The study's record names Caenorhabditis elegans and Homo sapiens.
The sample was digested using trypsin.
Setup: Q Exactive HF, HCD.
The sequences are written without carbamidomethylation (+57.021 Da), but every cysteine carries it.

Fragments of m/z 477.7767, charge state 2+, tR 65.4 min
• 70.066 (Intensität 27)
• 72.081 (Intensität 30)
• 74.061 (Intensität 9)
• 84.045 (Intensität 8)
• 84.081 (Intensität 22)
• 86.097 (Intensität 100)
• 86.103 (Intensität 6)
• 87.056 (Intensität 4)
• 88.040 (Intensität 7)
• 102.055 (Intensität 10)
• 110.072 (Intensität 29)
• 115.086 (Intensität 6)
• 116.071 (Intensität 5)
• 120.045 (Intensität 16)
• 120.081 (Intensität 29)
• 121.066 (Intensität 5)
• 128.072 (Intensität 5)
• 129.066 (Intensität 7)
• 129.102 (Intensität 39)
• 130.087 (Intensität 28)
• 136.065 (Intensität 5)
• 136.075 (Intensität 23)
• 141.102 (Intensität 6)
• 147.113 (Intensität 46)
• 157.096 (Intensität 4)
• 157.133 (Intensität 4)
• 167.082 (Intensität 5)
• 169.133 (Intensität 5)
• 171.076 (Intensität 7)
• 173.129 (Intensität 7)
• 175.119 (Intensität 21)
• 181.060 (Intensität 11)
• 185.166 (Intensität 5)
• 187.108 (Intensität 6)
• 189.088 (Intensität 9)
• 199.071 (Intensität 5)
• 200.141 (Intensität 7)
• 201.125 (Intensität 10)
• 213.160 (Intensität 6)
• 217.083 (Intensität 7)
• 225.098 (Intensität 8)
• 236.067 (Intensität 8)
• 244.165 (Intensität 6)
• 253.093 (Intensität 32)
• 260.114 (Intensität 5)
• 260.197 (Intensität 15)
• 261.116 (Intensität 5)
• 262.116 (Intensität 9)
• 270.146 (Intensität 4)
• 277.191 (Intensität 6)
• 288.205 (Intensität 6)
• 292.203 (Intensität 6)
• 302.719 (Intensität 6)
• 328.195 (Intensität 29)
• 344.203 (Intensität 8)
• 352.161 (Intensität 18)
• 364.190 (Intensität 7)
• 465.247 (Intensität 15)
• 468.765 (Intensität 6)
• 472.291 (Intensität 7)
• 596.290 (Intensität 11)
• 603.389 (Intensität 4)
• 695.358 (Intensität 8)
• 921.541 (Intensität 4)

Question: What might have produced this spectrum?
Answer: DHVIMVIK, 0.99

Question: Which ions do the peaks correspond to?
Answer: 72.08 (Imm-V) | 84.08 (Imm-K-NH3) | 86.10 (Imm-L/I) | 88.04 (a1) | 110.07 (Imm-H) | 129.10 (y1-H2O) | 130.09 (y1-NH3) | 147.11 (y1) | 185.17 (internal VI-CO) | 213.16 (internal VI) | 225.10 (a2) | 253.09 (b2) | 260.20 (y2) | 344.20 (internal VIM) | 352.16 (b3) | 465.25 (b4) | 468.77 (parent-H2O++) | 596.29 (b5) | 603.39 (y5) | 695.36 (b6)